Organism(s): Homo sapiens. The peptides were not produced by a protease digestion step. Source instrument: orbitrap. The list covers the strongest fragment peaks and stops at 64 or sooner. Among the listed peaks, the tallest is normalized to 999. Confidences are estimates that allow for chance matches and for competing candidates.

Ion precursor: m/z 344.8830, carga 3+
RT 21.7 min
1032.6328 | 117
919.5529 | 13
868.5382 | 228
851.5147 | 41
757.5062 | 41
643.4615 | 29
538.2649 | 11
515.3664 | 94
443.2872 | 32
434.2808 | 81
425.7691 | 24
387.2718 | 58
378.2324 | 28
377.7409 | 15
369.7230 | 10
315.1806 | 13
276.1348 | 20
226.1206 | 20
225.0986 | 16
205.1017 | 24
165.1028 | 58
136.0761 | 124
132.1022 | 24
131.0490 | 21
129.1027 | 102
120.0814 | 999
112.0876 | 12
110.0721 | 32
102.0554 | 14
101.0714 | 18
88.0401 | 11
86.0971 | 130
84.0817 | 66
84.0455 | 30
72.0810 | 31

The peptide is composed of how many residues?
The peptide has 8 residues.

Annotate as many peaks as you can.
y1 +L at 132.10 | y3 +RV at 387.27 | y4 +K at 515.37 | y5 +K at 643.46 | y6 +N at 757.51 | y7^2+ +Q at 443.29 | b2 +FQ at 276.13 | y7-NH3 at 868.54 | precursor at 1032.63 | immonium V at 72.08 | immonium Q-NH3 at 84.05 | immonium K-NH3 at 84.08 | immonium L/I at 86.10 | immonium Q at 101.07 | immonium R-NH3 at 112.09 | immonium F at 120.08

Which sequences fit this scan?
  FQNKKRVL, probability 99%

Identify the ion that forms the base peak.
The signal at m/z 120.0814 is annotated immonium F: the immonium ion of phenylalanine.

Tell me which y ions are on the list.
y1, y3, y4, y5, y6 and y7.